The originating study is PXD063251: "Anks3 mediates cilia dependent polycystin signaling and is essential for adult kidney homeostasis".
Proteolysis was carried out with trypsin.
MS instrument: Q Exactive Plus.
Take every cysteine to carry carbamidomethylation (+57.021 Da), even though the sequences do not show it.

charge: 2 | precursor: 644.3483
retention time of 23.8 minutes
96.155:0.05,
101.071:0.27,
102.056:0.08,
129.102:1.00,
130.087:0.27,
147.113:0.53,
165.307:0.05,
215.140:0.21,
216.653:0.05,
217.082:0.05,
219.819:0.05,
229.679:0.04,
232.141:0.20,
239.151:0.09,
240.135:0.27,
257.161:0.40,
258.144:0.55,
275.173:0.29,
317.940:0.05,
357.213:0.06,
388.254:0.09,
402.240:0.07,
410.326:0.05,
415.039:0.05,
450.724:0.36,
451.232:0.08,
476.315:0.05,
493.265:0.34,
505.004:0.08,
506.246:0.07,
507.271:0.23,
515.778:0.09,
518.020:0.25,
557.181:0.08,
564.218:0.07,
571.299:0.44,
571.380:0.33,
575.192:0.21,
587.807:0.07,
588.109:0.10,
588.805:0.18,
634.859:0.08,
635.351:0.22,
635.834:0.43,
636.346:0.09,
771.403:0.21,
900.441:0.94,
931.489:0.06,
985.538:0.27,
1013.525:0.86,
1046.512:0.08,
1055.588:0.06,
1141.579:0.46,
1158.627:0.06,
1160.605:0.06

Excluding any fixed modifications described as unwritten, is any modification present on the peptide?
No, there is none to report.

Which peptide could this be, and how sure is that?
IKDREEEIQK
Confidence: 99%

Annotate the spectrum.
Imm-Q at 101.071, Imm-E at 102.056, y1-H2O at 129.102, y1-NH3 at 130.087, y1 at 147.113, y2-H2O at 257.161, y2-NH3 at 258.144, y2 at 275.173, b3 at 357.213, y3 at 388.254, b7(2+) at 450.724, b8(2+) at 507.271, b9(2+) at 571.299, y9(2+) at 587.807, p-H2O(2+) at 635.351, p-NH3(2+) at 635.834, b6 at 771.403, b7 at 900.441, y7 at 931.489, a8 at 985.538, b8 at 1013.525, y8 at 1046.512, b9 at 1141.579